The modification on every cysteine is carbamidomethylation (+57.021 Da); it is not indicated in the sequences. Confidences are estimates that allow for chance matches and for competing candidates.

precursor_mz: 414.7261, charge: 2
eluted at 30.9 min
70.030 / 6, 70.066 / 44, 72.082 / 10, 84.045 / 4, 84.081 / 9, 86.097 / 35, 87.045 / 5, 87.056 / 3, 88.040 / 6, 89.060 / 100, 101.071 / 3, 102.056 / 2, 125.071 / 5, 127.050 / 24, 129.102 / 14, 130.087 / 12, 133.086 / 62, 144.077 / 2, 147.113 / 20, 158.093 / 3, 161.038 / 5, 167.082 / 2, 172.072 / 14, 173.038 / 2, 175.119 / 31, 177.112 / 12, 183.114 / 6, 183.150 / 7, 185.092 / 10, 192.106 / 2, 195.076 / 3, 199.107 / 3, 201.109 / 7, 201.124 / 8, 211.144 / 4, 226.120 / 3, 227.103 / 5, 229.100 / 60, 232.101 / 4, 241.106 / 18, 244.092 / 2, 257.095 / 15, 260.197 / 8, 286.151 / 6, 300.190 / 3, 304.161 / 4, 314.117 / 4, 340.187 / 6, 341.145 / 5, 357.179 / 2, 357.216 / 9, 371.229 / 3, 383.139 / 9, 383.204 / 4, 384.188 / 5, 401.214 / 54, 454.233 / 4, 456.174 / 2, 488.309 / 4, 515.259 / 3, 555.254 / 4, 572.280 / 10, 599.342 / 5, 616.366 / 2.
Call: DPQDLLK, 99%
Mods: none; Elemental formula: C36H61N9O13; Theoretical neutral mass: 827.4389 Da; Share of listed intensity explained: 27%; Residues the ladder does not order: none
Ion assignments: immonium P (70.07) | immonium L/I (86.10) | y1 (147.11) | y1-H2O (129.10) | y1-NH3 (130.09) | a2 (185.09) | y6++ (357.22) | immonium K-NH3 (84.08) | y2 (260.20) | a1 (88.04) | y5-NH3 (599.34) | b3 (341.15) | y4 (488.31) | int PQDL (454.23) | immonium Q-NH3 (84.05) | immonium Q (101.07) | b2-H2O (195.08) | int QDL (357.18) | b4 (456.17) | y5 (616.37)

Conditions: This sample is of Felis catus origin. Tissue homogenized in 8 M urea, reduced (TCEP), alkylated (iodoacetamide), trypsin digested, C18 cleaned; nanoLC DDA on Q Exactive HF, mostly 4 h gradients, three replicate runs per tissue. Recorded for this sample: material: brain tissue; health: healthy. enzyme=trypsin. Peptides were fragmented with HCD and the spectra were recorded on Q Exactive HF.